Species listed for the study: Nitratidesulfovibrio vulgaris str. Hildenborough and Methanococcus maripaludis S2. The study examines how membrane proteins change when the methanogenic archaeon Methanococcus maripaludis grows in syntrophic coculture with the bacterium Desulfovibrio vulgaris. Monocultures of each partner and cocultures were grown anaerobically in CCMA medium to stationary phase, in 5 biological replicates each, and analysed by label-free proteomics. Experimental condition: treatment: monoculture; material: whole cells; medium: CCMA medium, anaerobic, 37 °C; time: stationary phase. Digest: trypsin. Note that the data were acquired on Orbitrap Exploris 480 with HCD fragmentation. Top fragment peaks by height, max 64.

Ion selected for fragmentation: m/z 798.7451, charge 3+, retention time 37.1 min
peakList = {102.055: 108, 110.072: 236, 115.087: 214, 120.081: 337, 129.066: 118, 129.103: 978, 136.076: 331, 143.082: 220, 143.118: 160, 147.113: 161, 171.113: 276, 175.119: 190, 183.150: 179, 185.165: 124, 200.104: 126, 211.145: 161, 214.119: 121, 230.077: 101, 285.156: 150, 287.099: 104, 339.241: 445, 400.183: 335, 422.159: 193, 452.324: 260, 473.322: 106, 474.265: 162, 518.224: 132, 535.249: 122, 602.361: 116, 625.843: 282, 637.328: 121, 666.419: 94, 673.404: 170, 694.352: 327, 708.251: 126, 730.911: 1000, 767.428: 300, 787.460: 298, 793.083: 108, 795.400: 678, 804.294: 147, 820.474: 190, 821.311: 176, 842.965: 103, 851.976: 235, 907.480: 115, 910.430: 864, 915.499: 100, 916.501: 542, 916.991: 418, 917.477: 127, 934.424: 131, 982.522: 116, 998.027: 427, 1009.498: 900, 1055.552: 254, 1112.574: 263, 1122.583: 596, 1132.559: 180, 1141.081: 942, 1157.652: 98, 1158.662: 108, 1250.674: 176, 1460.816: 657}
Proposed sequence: IGNDYEEIPLKIVDTGYGIER
Confidence: 99%
Could also be: none
Formula: C107H168N26O36; Monoisotopic mass: 2393.2115 Da; Explained intensity: 71%; Bond coverage: 17 of 20; Organism: Methanococcus maripaludis; Stretches of unproven order: P9-L10, G18-E20
Peak labels: 102.055 (immonium E), 136.076 (immonium Y), 143.118 (a2), 171.113 (b2), 175.119 (y1), 183.150 (internal IP-28), 211.145 (internal IP), 230.077 (internal ND), 285.156 (b3), 287.099 (internal GND), 339.241 (internal PLK), 400.183 (b4), 422.159 (internal YEE), 452.324 (internal IPLK), 474.265 (y4), 625.843 (y11^2), 637.328 (y5), 666.419 (internal PLKIVD), 694.352 (y6), 730.911 (y13^2), 787.460 (y14^2), 793.083 (prec-17^3), 795.400 (y7), 804.294 (b7-17), 842.965 (y15-18^2), 851.976 (y15^2), 907.480 (y16-18^2), 910.430 (y8), 916.501 (y16^2), 934.424 (b8), 998.027 (y17^2), 1009.498 (y9), 1055.552 (y18^2), 1112.574 (y19^2), 1122.583 (y10), 1132.559 (y20-17^2), 1141.081 (y20^2), 1250.674 (y11), 1460.816 (y13)